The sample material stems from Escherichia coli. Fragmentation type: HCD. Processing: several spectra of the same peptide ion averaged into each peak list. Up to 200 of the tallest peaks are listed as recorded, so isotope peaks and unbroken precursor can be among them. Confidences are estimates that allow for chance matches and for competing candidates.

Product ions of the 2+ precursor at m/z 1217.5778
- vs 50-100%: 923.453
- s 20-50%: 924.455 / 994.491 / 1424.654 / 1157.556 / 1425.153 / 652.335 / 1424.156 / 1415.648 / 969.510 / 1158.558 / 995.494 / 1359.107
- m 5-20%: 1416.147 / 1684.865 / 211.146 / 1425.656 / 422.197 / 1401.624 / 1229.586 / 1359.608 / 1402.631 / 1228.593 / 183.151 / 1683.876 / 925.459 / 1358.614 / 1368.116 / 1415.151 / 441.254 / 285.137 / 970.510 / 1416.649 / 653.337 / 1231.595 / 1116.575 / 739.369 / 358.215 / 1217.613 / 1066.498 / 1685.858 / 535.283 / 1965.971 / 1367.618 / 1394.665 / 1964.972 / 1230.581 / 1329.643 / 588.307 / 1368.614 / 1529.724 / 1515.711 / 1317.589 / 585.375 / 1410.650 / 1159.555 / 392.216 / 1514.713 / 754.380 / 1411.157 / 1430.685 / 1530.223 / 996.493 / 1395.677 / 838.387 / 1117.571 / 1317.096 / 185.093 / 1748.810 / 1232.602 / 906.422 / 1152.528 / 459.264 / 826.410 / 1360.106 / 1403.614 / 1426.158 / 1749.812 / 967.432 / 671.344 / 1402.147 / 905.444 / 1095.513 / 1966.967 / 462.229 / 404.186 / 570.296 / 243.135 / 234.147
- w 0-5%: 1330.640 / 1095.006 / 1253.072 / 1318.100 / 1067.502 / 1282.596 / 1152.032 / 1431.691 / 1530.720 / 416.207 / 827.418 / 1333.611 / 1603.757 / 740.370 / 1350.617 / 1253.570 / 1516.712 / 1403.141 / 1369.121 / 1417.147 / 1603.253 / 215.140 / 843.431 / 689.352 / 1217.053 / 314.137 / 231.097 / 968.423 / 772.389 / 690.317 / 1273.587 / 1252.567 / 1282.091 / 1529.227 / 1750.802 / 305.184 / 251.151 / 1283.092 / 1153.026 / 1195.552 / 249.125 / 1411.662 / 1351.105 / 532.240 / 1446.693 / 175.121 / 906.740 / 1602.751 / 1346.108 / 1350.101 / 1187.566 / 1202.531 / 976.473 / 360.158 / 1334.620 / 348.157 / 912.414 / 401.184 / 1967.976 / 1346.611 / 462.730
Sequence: (+45.99)-EQLPLFTETTAYAPSSPYSASK 99%
PTMs: methylthio (MMTS) blocking on the N-terminus; Formula: C109H164N24O37S; Calculated monoisotopic mass: 2433.1410 Da; Share of listed intensity explained: 35%; Backbone bonds with an ion: 11 of 21; Order taken from the database: E1-E8, P14-S15, P17-Y18, S21-K22
Matched peaks:
m/z 234.147: y2
m/z 305.184: y3
m/z 348.157: int SPY
m/z 358.215: int PLF
m/z 392.216: y4
m/z 459.264: int PLFT
m/z 532.240: int PSSPY
m/z 588.307: int PLFTE
m/z 652.335: y6
m/z 653.337: y6 isotope
m/z 689.352: int PLFTET
m/z 739.369: y7
m/z 740.370: y7 isotope
m/z 905.444: y9-H2O
m/z 906.422: y9-NH3
m/z 923.453: y9
m/z 924.455: y9 isotope
m/z 925.459: y9 2nd isotope
m/z 976.473: y10-H2O
m/z 994.491: y10
m/z 995.494: y10 isotope
m/z 996.493: y10 2nd isotope
m/z 1157.556: y11
m/z 1158.558: y11 isotope
m/z 1159.555: y11 2nd isotope
m/z 1228.593: y12
m/z 1229.586: y12 isotope
m/z 1230.581: y12 2nd isotope
m/z 1231.595: y12 3rd isotope
m/z 1329.643: y13
m/z 1330.640: y13 isotope
m/z 1430.685: y14
m/z 1431.691: y14 isotope